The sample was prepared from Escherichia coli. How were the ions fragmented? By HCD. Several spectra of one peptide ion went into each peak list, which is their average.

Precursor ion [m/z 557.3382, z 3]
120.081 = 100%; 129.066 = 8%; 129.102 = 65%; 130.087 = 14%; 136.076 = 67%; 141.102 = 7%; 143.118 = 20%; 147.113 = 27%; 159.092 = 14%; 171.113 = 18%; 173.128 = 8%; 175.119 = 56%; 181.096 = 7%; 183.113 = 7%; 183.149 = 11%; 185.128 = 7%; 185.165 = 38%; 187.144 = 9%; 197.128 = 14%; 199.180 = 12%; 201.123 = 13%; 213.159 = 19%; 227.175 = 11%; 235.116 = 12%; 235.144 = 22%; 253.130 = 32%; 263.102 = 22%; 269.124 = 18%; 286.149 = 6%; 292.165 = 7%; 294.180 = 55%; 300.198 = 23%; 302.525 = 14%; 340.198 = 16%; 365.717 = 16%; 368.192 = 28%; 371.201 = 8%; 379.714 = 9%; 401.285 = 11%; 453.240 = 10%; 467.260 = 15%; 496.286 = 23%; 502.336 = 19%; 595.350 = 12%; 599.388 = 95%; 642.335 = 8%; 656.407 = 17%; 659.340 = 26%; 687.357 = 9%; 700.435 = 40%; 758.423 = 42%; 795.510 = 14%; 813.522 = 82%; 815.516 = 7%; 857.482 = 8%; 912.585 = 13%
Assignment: VYKPGNVVLTPTILR
Conf.: near certain, 99%
Other candidates: none
Molecular formula: C78H132N20O20 | Share of listed intensity explained: 51% | Bonds covered: 7 of 14
Peak labels: 136.08: imm Y, 175.12: y1, 185.17: VL-CO internal, 199.18: IL-CO internal, 213.16: VL internal, 227.18: IL internal, 235.14: a2, 269.12: PGN internal, 292.17: YK internal, 300.20: y5++, 368.19: PGNV internal, 371.20: b7-NH3++, 379.71: b7++, 401.29: y3, 467.26: PGNVV internal, 502.34: y4, 599.39: y5, 642.34: b6-NH3, 700.44: y6, 758.42: b7, 795.51: y7-H2O, 813.52: y7, 857.48: b8, 912.59: y8